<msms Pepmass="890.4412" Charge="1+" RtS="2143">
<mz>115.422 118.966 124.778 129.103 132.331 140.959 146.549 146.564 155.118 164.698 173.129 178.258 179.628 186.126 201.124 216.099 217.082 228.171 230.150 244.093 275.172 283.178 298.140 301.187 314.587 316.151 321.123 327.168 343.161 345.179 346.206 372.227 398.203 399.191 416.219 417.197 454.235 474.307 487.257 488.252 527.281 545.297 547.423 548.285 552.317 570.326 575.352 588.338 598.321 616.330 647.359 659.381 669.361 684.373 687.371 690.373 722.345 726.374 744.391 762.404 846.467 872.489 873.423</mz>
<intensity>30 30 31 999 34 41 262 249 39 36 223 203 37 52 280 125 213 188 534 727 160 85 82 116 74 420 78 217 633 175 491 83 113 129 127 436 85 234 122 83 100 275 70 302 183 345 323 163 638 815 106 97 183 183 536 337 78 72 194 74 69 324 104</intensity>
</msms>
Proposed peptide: NEVKVNGM
Confidence: 98%
Runners-up: none close
Mods: none
Calculated monoisotopic mass: 889.4328 Da
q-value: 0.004
Neutral mass: 889.434 Da
Peak assignments: 244.093 [b2], 343.161 [b3], 570.326 [b5], 548.285 [y5], 552.317 [b5-H2O], 684.373 [b6], 216.099 [a2], 647.359 [y6], 873.423 [p-NH3], 454.235 [b4-NH3], 321.123 [y3]
Looks chimeric with: TVDTKAAGK, charge 1, m/z 890.49; its peaks: 201.124 [b2], 275.172 [y3], 316.151 [b3], 346.206 [y4], 417.197 [b4], 474.307 [y5], 545.297 [b5], 575.352 [y6], 616.330 [b6], 687.371 [b7], 744.391 [b8]

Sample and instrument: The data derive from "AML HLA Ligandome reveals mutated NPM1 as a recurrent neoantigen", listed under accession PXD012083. The sample was prepared from Homo sapiens. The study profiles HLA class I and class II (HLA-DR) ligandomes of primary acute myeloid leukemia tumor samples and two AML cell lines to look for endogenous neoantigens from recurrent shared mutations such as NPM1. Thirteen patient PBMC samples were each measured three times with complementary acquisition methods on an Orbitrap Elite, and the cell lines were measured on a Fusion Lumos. Experimental condition: clinical group: acute myeloid leukemia; extract: HLA-bound peptides (immunoprecipitation). The peptides under study were measured in the absence of a protease digestion step. Precursor fragmentation: HCD.